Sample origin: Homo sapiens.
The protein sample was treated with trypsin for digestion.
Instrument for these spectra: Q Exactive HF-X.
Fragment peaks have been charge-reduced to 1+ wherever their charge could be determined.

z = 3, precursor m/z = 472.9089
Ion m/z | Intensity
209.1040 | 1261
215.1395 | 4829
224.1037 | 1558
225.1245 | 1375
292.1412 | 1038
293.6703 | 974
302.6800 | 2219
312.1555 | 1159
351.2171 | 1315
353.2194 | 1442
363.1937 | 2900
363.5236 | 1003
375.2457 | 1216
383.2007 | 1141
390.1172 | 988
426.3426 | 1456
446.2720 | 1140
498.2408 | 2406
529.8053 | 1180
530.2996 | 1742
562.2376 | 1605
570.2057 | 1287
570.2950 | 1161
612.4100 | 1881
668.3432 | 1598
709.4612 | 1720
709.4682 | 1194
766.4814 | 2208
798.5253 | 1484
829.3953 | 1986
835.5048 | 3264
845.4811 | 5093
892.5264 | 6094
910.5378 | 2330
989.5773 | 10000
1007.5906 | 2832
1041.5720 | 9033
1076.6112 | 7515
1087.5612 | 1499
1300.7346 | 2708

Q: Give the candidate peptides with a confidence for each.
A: EIS[Phospho]PGSGPGEIR[Label:13C(6)]K[Label:2H(4)] 95%; EISPGS[Phospho]GPGEIR[Label:13C(6)]K[Label:2H(4)] 5%
The peaks do not settle the modification site.

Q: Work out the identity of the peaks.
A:
m/z 215.1395: a2
m/z 225.1245: b2-H2O
m/z 312.1555: b3-H3PO4
m/z 426.3426: y3
m/z 612.4100: y5
m/z 709.4612: y6
m/z 766.4814: y7
m/z 835.5048: y8-H2O
m/z 892.5264: y9-H2O
m/z 910.5378: y9
m/z 989.5773: y10-H2O
m/z 1007.5906: y10
m/z 1076.6112: y11-H3PO4

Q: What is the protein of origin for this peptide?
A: Band 4.1-like protein 2 (EPB41L2, O43491), residues 713 to 725.

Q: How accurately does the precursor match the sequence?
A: m/z (calc) = 472.9091; error = -0.4 ppm.

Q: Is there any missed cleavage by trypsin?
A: No missed cleavages.

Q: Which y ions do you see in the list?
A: y3, y5, y6, y7, y9 and y10.